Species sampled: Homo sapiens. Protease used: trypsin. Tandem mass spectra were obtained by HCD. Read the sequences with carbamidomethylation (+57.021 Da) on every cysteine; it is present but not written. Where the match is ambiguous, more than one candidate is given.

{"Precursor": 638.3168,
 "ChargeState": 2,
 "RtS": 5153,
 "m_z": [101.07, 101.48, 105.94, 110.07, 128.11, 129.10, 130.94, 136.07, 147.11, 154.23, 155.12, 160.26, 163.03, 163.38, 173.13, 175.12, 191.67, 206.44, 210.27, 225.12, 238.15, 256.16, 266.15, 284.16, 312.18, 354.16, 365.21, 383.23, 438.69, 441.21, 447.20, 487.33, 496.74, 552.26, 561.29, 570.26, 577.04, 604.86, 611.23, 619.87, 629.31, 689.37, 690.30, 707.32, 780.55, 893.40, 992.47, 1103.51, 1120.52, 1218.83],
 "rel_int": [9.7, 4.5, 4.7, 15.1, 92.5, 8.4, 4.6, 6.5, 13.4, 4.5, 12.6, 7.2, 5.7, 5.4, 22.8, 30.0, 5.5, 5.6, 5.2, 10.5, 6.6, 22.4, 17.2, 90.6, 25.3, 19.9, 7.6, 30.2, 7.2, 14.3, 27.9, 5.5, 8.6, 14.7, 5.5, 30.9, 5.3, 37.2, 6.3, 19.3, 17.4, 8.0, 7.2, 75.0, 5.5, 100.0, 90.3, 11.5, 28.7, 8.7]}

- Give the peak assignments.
  y1 +R = 175.12 | y2 +H = 312.18 | y3 +E = 441.21 | y4 +E = 570.26 | y5 +H = 707.32 | y5²⁺ = 354.16 | y6 +W = 893.40 | y6²⁺ = 447.20 | y7 +V = 992.47 | y7²⁺ = 496.74 | y8 +Q = 1120.52 | b2 +[Acetyl]-IQ = 284.16 | b3 +V = 383.23 | y5-NH3 = 690.30 | y6-NH3²⁺ = 438.69 | y8-NH3 = 1103.51 | b2-H2O = 266.15 | b3-H2O = 365.21 | a1 = 128.11 | a2 = 256.16 | precursor-H2O²⁺ = 629.31 | VWHE internal = 552.26 | imm Q = 101.07 | imm H = 110.07

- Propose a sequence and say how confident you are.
  [Acetyl]-IQVWHEEHR (0.99)